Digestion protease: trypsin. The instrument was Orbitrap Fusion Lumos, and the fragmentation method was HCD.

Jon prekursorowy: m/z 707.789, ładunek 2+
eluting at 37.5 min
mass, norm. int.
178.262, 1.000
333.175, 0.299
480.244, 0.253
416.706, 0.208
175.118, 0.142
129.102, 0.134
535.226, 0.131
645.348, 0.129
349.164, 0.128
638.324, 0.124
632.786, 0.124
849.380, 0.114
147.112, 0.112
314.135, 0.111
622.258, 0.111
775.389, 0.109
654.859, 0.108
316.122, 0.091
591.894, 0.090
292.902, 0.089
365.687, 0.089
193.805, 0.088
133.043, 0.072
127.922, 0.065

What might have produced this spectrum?
EFC(cam)ENLSADC(pam)R, 90%

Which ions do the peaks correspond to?
175.118 (y1 +R), 349.164 (y2 +C(pam)), 535.226 (y4 +AD), 622.258 (y5 +S), 849.380 (y7 +NL), 133.043 (imm. C(cam))

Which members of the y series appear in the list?
y1, y2, y4, y5 and y7.

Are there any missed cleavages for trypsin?
Count: 0.

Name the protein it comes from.
Protein phosphatase 2 scaffold subunit Aalpha (PPP2R1A, A0A0A0MWP4, Papio anubis), residues 308 to 318.